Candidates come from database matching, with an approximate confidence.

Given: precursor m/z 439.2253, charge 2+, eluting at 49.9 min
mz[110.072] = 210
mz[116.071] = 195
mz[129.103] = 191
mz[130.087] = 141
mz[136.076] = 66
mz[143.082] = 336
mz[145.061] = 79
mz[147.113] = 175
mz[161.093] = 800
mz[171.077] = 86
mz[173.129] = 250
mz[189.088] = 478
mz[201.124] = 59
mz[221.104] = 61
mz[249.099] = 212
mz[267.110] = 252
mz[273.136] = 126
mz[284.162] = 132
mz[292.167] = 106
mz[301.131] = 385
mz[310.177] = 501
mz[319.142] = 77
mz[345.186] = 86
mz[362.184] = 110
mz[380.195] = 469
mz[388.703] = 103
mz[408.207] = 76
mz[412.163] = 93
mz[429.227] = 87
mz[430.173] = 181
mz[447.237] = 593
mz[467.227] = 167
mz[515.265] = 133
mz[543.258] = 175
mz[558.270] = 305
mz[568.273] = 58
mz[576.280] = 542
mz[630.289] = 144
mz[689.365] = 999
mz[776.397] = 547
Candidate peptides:
  TSLEHYK, probability 99%
Mods: none
Bond coverage: 6 of 6
Peaks accounted for:
y(1): 147.113
y(2): 310.177
y(3): 447.237
y(4): 576.280
y(5): 689.365
y(5)²⁺: 345.186
y(6): 776.397
y(6)²⁺: 388.703
b(2): 189.088
b(5): 568.273
y(1)-H2O: 129.103
y(1)-NH3: 130.087
y(2)-H2O: 292.167
y(3)-H2O: 429.227
y(4)-H2O: 558.270
b(2)-H2O: 171.077
b(3)-H2O: 284.162
a(2): 161.093
internal SL-CO: 173.129
internal SL: 201.124
internal EH-H2O: 249.099
internal EH: 267.110
internal HY-CO: 273.136
internal HY: 301.131
internal LEH-H2O: 362.184
internal LEH: 380.195
internal EHY-H2O: 412.163
internal EHY: 430.173
internal SLEH: 467.227
internal LEHY: 543.258
imm(H): 110.072
imm(Y): 136.076

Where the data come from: The sample originates from Homo sapiens. The experiment used HCD for fragmentation.